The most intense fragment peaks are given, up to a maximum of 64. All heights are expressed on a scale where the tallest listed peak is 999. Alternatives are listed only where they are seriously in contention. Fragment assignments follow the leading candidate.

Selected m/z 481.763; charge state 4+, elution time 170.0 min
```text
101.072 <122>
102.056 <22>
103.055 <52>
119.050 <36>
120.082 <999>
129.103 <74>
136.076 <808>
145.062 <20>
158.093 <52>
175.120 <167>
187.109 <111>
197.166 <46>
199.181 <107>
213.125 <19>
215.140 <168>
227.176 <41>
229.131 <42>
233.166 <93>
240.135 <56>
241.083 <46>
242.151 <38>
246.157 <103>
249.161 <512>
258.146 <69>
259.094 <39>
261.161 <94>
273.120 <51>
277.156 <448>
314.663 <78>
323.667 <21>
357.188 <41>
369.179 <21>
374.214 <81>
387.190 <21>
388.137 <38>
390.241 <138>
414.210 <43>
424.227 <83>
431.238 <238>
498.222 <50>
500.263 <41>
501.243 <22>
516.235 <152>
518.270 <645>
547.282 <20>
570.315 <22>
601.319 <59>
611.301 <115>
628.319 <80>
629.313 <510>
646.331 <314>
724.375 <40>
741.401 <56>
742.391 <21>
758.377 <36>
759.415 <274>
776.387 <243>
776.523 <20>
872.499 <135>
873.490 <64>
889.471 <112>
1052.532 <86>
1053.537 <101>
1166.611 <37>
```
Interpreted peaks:
y1 +R 175.120
y2 +A 246.157
y3 +Q 374.214
y4 +G 431.238
y5 +S 518.270
y6 +Q 646.331
y6^2 323.667
y7 +L 759.415
y8 +L 872.499
b2 +KE 258.146
b3 +E 387.190
b4 +E 516.235
b5 +L 629.313
b6 +F 776.387
b7 +L 889.471
b8 +Y 1052.532
y1-NH3 158.093
y2-NH3 229.131
y3-NH3 357.188
y4-NH3 414.210
y5-H2O 500.263
y5-NH3 501.243
y6-H2O 628.319
y6-H2O^2 314.663
y7-H2O 741.401
y7-NH3 742.391
b2-H2O 240.135
b3-H2O 369.179
b4-H2O 498.222
b5-H2O 611.301
b6-H2O 758.377
a5 601.319
int SG 145.062
int LL-CO 199.181
int LL 227.176
int LF-CO 233.166
int EE-H2O 241.083
int LQ 242.151
int LY-CO 249.161
int EE 259.094
int LF 261.161
int QSG 273.120
int LY 277.156
int EEE 388.137
int LYL 390.241
int FLY 424.227
imm. Q 101.072
imm. E 102.056
imm. F 120.082
imm. Y 136.076
b8 isotope 1053.537
Best hit: KEEELFLYLLQSGQAR, probability 99%
Chemical formula: C87H138N22O27
Theoretical neutral mass: 1923.0102 Da
Share of listed intensity explained: 92%
Backbone bonds with an ion: 14 of 15
Neutral mass: 1923.023 Da

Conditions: Derived from Homo sapiens. Digestion of the proteins employed trypsin. Peptides were fragmented with HCD.